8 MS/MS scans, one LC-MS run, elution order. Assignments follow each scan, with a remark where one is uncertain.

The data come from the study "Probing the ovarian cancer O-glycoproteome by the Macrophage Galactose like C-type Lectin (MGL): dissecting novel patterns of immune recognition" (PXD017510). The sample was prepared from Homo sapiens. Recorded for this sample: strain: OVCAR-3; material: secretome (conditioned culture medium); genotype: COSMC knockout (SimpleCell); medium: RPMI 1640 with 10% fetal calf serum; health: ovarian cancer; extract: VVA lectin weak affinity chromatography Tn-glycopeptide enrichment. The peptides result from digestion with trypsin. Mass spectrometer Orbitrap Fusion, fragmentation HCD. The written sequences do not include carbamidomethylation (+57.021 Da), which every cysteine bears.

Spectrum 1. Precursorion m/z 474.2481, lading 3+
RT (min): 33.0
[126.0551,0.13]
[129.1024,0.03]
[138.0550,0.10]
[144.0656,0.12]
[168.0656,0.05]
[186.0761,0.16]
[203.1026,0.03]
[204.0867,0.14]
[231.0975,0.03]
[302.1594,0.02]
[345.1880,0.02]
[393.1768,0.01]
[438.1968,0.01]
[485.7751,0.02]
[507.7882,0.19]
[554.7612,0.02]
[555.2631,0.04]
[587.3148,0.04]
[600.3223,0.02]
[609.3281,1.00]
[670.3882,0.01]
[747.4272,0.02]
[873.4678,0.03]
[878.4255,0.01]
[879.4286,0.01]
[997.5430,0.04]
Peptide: unassigned
Precursor neutral mass: 1419.722 Da

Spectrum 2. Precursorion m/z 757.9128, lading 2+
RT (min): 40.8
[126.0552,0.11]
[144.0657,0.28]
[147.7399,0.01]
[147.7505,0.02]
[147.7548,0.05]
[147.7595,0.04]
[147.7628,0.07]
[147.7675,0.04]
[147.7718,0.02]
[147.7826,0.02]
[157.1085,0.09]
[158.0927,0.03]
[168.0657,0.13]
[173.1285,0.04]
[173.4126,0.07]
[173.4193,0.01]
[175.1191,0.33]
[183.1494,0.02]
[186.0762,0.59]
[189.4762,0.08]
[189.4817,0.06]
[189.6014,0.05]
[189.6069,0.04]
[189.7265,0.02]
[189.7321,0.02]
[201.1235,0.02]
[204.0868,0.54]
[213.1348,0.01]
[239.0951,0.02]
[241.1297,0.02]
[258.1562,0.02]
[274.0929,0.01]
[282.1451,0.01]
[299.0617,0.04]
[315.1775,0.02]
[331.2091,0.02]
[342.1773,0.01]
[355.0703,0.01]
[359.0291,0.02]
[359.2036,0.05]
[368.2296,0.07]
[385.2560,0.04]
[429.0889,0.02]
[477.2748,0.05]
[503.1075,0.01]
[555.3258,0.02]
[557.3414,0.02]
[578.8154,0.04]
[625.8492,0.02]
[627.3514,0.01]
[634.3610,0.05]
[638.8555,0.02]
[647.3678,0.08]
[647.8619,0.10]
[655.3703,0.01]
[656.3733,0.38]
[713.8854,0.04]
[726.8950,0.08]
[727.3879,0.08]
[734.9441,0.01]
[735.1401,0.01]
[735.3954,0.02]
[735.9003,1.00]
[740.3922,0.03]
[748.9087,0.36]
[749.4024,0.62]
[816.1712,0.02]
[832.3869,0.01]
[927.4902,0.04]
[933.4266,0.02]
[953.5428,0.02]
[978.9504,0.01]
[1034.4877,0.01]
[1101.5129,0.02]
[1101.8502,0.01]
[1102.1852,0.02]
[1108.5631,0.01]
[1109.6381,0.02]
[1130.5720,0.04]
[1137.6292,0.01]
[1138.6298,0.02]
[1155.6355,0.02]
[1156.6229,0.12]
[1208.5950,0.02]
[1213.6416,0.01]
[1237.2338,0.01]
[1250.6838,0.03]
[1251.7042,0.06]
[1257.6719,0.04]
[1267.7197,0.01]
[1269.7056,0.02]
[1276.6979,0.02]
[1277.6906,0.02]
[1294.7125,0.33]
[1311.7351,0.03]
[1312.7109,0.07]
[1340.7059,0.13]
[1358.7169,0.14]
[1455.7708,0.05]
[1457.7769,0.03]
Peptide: RTTPPTT[HexNAc]ATPIR
Match confidence: 0.40
Close rivals: RTTPPT[HexNAc]TATPIR - 0.40
Precursor neutral mass: 1513.811 Da
Ion assignments, taking the likeliest candidate:
- precursor-NH3++, 749.4024
- precursor-H2O++, 748.9087
- y1, 175.1191
- y11, 1358.7169
- b11, 1340.7059
- y9, 1156.6229
- y1-H2O, 157.1085
- a11, 1312.7109
- y3-NH3, 368.2296
- b3, 359.2036
- b9, 1130.5720
- y10, 1257.6719
- y3, 385.2560
- y9++, 578.8154
- y1-NH3, 158.0927
- b2, 258.1562
- b2-NH3, 241.1297
- y5, 557.3414
- a3, 331.2091
- b3-NH3, 342.1773

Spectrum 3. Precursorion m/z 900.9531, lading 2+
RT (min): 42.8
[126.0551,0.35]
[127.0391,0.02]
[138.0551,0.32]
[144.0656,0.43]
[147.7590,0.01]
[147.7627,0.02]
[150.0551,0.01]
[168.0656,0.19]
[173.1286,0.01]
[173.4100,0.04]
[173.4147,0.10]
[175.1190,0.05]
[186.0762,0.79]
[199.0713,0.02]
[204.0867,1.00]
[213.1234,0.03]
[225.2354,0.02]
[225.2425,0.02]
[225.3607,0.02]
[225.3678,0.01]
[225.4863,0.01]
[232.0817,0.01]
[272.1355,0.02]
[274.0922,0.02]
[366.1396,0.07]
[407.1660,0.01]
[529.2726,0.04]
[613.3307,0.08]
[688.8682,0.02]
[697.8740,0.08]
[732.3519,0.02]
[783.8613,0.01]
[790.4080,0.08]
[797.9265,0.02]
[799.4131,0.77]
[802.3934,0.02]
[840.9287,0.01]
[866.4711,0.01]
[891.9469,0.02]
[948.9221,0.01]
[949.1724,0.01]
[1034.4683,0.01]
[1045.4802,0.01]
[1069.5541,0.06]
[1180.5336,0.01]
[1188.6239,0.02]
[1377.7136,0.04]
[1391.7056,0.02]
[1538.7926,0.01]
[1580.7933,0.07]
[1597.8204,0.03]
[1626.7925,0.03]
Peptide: AAT[HexNAc]ERPLGPPT[HexNAc]ER
Match confidence: 0.40
Precursor neutral mass: 1799.892 Da
Ion assignments:
- y9++, 613.3307
- y8, 1069.5541
- y1, 175.1190
- b12, 1626.7925
- b5, 732.3519
- precursor-H2O++, 891.9469
- y5, 802.3934

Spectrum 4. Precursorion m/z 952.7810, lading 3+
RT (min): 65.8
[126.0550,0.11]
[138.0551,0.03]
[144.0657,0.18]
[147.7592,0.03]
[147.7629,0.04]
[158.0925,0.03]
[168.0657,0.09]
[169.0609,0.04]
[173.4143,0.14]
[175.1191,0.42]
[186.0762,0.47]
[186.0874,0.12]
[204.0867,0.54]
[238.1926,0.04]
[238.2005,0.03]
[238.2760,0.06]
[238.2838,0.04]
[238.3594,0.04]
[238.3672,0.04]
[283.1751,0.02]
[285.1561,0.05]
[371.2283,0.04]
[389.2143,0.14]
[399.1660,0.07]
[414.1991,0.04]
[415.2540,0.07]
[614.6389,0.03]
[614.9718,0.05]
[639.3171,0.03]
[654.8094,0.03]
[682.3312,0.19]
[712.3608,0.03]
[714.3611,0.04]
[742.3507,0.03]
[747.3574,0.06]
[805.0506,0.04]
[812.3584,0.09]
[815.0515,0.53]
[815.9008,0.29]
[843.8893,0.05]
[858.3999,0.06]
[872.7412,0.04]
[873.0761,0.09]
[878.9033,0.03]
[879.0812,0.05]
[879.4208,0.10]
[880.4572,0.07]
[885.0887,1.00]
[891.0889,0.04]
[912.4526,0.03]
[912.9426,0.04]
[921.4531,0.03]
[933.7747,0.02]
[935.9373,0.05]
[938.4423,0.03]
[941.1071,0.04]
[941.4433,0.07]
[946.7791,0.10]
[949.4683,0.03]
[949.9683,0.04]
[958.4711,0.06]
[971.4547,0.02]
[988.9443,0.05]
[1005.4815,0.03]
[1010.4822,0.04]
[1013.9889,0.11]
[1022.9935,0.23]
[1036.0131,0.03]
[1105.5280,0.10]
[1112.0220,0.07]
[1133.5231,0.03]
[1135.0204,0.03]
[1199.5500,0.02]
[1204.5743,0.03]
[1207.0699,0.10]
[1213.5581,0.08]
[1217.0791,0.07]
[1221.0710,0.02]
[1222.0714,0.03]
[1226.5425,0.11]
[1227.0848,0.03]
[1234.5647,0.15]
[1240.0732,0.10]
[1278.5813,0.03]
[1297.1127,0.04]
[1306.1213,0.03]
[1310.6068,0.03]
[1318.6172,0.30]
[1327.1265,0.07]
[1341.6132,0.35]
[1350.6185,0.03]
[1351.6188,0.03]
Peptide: GQVEPWDERET[HexNAc]RS[HexNAc]PAPPEVDR
Match confidence: 0.85
Modifications: an N-acetylhexosamine on T11 and an N-acetylhexosamine on S13 | Calculated monoisotopic mass: 2855.3210 Da | Error: +0.1 ppm | Precursor neutral mass: 2855.321 Da
Ion assignments:
- y1, 175.1191
- b20++, 1341.6132
- y11++, 815.9008
- y14++, 1022.9935
- b18++, 1234.5647
- y3, 389.2143
- b2, 186.0874
- b10, 1226.5425
- y14-H2O++, 1013.9889
- precursor-H2O+++, 946.7791
- b7, 812.3584
- y17-NH3++, 1213.5581
- y19-H2O++, 1327.1265
- int(PWD), 399.1660
- y8, 880.4572
- y13++, 958.4711
- b13++, 988.9443
- b3, 285.1561
- b12++, 843.8893
- y13-H2O++ iso1, 949.9683
- y19+++, 891.0889
- b2-NH3, 169.0609
- b4, 414.1991
- y17++, 1222.0714
- y6, 712.3608
- y13-H2O++, 949.4683
- a2, 158.0925
- y20+++, 933.7747

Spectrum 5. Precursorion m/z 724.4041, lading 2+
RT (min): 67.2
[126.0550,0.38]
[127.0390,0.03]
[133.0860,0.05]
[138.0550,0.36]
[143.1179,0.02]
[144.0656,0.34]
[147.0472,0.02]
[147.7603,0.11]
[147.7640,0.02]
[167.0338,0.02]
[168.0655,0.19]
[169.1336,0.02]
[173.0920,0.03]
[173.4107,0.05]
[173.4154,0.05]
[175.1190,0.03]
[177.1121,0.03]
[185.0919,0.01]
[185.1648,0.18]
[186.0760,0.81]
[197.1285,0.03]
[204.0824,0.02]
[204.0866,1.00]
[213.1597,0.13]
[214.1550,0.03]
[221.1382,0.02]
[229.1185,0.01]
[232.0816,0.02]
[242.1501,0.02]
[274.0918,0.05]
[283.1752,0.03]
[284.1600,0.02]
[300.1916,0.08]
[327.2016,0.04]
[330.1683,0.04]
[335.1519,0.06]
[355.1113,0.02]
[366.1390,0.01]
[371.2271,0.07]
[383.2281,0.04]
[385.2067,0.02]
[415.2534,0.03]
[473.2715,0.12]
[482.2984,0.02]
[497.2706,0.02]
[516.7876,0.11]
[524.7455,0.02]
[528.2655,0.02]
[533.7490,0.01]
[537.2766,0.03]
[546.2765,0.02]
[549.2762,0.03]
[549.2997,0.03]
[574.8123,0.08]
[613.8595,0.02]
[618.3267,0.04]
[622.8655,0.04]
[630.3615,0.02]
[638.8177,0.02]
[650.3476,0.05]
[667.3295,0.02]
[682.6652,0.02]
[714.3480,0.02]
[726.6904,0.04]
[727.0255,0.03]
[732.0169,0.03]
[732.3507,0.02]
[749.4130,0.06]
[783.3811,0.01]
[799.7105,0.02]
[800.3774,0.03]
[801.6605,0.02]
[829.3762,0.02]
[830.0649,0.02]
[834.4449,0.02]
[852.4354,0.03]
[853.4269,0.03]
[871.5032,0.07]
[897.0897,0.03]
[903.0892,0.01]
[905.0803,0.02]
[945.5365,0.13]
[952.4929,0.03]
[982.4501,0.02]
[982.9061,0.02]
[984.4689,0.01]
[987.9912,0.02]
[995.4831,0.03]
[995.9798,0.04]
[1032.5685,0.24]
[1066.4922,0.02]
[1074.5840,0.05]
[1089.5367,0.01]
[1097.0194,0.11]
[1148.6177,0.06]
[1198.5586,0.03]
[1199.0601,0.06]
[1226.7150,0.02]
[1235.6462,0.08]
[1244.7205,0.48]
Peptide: VIS[HexNAc]PVVTSSSIR
Match confidence: 0.30
Precursor neutral mass: 1446.794 Da
Ion assignments:
- a2, 185.1648
- b2, 213.1597
- y9, 945.5365
- y9++, 473.2715
- y10, 1235.6462
- y7, 749.4130
- y6, 650.3476
- y10++, 618.3267
- y1, 175.1190
- y5, 549.2997

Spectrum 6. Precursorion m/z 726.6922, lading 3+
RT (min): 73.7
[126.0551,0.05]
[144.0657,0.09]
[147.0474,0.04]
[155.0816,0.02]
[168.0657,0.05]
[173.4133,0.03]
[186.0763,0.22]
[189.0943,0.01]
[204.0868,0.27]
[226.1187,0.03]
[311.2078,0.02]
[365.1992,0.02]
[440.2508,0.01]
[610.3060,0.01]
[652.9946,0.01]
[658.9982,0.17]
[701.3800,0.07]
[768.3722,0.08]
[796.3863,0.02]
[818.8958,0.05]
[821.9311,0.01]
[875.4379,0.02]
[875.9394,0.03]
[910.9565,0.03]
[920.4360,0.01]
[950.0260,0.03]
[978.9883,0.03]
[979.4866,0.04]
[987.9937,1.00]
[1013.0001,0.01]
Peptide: GPALT[HexNAc]PIRDEEWGGHSPR
Match confidence: 0.30
Precursor neutral mass: 2177.055 Da
Ion assignments:
- y13++, 768.3722
- b3, 226.1187
- b2, 155.0816
- y7, 796.3863
- y14++, 920.4360
- y6, 610.3060

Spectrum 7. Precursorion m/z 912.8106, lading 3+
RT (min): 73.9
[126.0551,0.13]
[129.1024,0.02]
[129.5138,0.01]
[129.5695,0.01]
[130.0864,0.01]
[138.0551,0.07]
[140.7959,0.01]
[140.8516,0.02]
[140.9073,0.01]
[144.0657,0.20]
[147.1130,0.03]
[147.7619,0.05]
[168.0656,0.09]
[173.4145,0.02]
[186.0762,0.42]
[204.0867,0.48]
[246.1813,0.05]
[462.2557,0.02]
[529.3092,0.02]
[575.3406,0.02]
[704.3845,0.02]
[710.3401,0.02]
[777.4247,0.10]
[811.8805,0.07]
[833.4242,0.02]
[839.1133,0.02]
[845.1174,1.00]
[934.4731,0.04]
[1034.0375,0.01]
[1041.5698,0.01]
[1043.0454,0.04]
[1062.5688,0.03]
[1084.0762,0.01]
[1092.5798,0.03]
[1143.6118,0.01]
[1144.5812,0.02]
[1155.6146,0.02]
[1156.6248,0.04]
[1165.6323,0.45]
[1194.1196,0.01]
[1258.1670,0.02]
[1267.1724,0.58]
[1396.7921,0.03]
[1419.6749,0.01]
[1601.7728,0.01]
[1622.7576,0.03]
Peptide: GLTTRPGS[HexNAc]GLT[HexNAc]NIKTEEISEVK
Match confidence: 0.20
Close rivals: GLTTRPGS[HexNAc]GLTN[HexNAc]IKTEEISEVK - 0.10
Precursor neutral mass: 2735.410 Da
Ion assignments, taking the likeliest candidate:
- y2, 246.1813
- y8, 934.4731
- y9, 1062.5688
- y1, 147.1130
- y4, 462.2557
- y1-H2O, 129.1024
- y5, 575.3406
- b5, 529.3092
- y6, 704.3845
- y7, 833.4242
- y1-NH3, 130.0864
- b10, 1143.6118

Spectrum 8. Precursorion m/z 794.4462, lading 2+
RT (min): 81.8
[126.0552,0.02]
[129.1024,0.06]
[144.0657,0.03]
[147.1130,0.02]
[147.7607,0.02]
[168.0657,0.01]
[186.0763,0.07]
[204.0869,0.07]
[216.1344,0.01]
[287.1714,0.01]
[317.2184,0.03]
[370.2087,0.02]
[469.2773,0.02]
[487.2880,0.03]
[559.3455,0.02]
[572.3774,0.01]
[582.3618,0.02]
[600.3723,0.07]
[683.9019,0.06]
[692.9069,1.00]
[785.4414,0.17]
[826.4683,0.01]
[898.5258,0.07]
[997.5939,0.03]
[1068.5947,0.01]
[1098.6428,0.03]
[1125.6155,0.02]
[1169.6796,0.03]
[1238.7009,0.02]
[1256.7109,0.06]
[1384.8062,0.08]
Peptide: no confident match
Precursor neutral mass: 1586.878 Da